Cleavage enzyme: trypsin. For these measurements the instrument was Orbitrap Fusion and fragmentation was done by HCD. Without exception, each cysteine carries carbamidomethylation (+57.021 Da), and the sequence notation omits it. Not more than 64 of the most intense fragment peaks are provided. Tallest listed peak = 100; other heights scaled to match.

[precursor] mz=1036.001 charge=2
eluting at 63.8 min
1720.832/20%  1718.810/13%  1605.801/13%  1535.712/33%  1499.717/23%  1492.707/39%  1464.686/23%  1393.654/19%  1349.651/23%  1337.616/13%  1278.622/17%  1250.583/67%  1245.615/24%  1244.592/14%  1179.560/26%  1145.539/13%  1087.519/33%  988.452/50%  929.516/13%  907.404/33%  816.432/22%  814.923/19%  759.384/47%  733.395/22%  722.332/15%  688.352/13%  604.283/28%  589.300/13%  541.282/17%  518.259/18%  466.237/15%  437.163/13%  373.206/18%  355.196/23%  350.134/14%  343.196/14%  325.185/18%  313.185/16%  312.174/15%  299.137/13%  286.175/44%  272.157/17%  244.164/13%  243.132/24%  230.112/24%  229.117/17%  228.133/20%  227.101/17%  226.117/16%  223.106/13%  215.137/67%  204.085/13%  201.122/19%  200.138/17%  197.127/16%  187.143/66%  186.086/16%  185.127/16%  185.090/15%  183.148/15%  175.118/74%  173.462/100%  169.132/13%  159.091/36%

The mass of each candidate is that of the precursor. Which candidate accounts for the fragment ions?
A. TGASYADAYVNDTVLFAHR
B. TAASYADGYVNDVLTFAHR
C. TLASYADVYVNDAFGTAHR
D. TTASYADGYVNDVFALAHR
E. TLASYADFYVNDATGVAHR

The peptide is TLASYADVYVNDAFGTAHR (C). b and y ions that find a matching peak: 3 for A, 2 for B, 15 for C, 2 for D and 9 for E.

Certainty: confident
What each peak is: 175.118 is y1 +R, 312.174 is y2 +H, 541.282 is y5 +GTA, 688.352 is y6 +F, 759.384 is y7 +A, 988.452 is y9 +ND, 1087.519 is y10 +V, 1250.583 is y11 +Y, 1349.651 is y12 +V, 1464.686 is y13 +D, 1535.712 is y14 +A, 215.137 is b2 +TL, 286.175 is b3 +A, 373.206 is b4 +S, 722.332 is b7 +YAD, 197.127 is b2-H2O, 355.196 is b4-H2O, 518.259 is b5-H2O, 589.300 is b6-H2O, 1179.560 is b11-H2O, 187.143 is a2, 185.127 is int. LA, 230.112 is int. GTA, 272.157 is int. LAS, 350.134 is int. YAD, 437.163 is int. SYAD